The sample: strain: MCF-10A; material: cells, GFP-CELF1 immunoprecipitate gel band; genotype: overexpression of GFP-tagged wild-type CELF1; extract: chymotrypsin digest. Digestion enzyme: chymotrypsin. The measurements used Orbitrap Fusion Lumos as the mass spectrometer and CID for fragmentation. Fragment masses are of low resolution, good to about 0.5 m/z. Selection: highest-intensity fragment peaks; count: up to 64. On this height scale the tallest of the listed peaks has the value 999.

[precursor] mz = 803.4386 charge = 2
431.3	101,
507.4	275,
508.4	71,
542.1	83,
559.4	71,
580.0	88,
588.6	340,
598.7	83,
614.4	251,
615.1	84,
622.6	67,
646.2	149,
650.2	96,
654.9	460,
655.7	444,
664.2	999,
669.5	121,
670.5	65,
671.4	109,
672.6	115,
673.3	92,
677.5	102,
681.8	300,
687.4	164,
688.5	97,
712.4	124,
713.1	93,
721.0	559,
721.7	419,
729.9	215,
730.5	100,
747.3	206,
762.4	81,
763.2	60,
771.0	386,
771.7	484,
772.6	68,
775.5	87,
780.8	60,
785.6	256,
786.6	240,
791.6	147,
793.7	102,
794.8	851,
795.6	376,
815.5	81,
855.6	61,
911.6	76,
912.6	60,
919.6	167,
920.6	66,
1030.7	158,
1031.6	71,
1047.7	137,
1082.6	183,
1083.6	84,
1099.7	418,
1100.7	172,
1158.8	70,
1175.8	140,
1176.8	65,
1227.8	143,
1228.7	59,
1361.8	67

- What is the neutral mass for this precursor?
  By the relation M = (m/z − 1.00728) × 2, M is 1604.863 Da.

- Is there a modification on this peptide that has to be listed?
  No.

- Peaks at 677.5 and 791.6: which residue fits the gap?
  The separation is 114.1, consistent with asparagine (N) at residue mass 114.0.

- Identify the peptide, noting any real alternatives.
    IMADKQKNGIKVNF (prob. 99%)

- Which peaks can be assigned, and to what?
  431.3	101 b4,
507.4	275 y4,
508.4	71 y4 M+1,
542.1	83 ?,
559.4	71 b5,
580.0	88 ?,
588.6	340 y10^2,
598.7	83 ?,
614.4	251 b11^2,
615.1	84 ?,
622.6	67 ?,
646.2	149 y11^2,
650.2	96 ?,
654.9	460 ?,
655.7	444 ?,
664.2	999 b12^2,
669.5	121 b6-18,
670.5	65 ?,
671.4	109 ?,
672.6	115 y12-18^2,
673.3	92 ?,
677.5	102 y6,
681.8	300 y12^2,
687.4	164 b6,
688.5	97 b6 M+1,
712.4	124 ?,
713.1	93 ?,
721.0	559 b13^2,
721.7	419 ?,
729.9	215 ?,
730.5	100 ?,
747.3	206 y13^2,
762.4	81 ?,
763.2	60 ?,
771.0	386 ?,
771.7	484 ?,
772.6	68 ?,
775.5	87 ?,
780.8	60 ?,
785.6	256 ?,
786.6	240 ?,
791.6	147 y7,
793.7	102 ?,
794.8	851 parent-18^2,
795.6	376 ?,
815.5	81 b7,
855.6	61 ?,
911.6	76 b8-18,
912.6	60 ?,
919.6	167 y8,
920.6	66 y8 M+1,
1030.7	158 y9-17,
1031.6	71 y9-17 M+1,
1047.7	137 y9,
1082.6	183 b10-17,
1083.6	84 b10-17 M+1,
1099.7	418 b10,
1100.7	172 b10 M+1,
1158.8	70 y10-17,
1175.8	140 y10,
1176.8	65 y10 M+1,
1227.8	143 b11,
1228.7	59 b11 M+1,
1361.8	67 y12

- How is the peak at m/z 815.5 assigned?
  The ion at m/z 815.5 is b7, corresponding to the first 7 residues (IMADKQK), charge 1+.

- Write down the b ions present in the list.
  b4, b5, b6, b7, b10, b11, b12 and b13.